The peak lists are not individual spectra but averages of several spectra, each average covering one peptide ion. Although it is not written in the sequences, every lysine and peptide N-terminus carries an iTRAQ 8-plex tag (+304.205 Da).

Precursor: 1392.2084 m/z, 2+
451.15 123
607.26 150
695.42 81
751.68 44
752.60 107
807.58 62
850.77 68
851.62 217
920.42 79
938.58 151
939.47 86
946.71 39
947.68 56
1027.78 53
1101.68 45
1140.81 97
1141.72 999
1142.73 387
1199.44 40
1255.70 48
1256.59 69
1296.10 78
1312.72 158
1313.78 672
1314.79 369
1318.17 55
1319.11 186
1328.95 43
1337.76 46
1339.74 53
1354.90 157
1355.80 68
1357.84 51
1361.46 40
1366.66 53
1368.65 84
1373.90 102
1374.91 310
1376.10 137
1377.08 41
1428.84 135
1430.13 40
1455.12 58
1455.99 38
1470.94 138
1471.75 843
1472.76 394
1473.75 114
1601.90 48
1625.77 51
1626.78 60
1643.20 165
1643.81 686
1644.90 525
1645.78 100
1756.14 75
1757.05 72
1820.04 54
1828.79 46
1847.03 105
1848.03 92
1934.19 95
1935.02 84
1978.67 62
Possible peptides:
1) DFQGVSPSSFDGNGNYSIGVK, probability 99%
Formula: C109[13C]14H187N31[15N]2O40
Order taken from the database: D1-Q3, P7-D11, G14-Y16, S17-I18, G19-V20
Matched peaks: y1 = 451.15, y3 = 607.26, b3 = 695.42, b4 = 752.60, y5 = 807.58, b5 = 851.62, b6-H2O = 920.42, b6 = 938.58, b6 isotope = 939.47, y8 = 1141.72, y8 isotope = 1142.73, y9 = 1255.70, y10 = 1312.72, b10-NH3 = 1339.74, b11 = 1471.75, b11 isotope = 1472.76, b13-NH3 = 1625.77, b13-NH3 isotope = 1626.78

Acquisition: The material is from Arabidopsis thaliana. MS/MS fragmentation: CID. The fragment scans are low resolution (about ±0.5 m/z).